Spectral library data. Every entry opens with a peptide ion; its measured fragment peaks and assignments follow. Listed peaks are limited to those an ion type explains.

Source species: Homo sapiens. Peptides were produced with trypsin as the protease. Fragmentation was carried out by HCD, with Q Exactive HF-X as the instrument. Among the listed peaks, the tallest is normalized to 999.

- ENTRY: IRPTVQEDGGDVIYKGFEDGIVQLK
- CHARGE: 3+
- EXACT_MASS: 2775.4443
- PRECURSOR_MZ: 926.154
mass/charge,Height,label
228.133,93,int. VQ
253.165,249,b2-NH3
260.196,221,y2
270.192,257,b2
292.165,317,int. YK
370.243,100,y3-H2O
371.228,120,y3-NH3
388.256,221,y3
487.323,199,y4
567.359,86,b5
584.782,346,b11 2+
617.345,240,y11 2+
634.317,244,b12 2+
657.431,282,y6
690.858,110,b13 2+
695.416,80,b6
698.879,238,y12 2+
755.409,78,y13 2+
772.460,136,y7
804.944,112,y14 2+
805.440,123,y14 2+ iso1
824.453,93,b7
836.427,66,b15 2+
864.937,115,b16 2+
865.442,150,b16 2+ iso1
901.481,115,y8
919.471,124,y17 2+
920.155,63,precursor-H2O 3+
920.495,127,precursor-NH3 3+
939.487,271,b8
1002.995,61,b18 2+
1003.502,96,b18 2+ iso1
1048.554,173,y9
1060.520,162,b19 2+
1089.018,121,b20 2+
1089.525,258,b20 2+ iso1
1105.586,999,y10
1145.574,153,b21 2+
1168.555,616,b11
1195.103,136,b22 2+
1233.682,333,y11
1250.614,78,b12-NH3
1259.111,117,b23 2+
1267.622,497,b12
1380.704,566,b13
1396.745,244,y12
1543.777,339,b14
END
Posterior probability: 0.99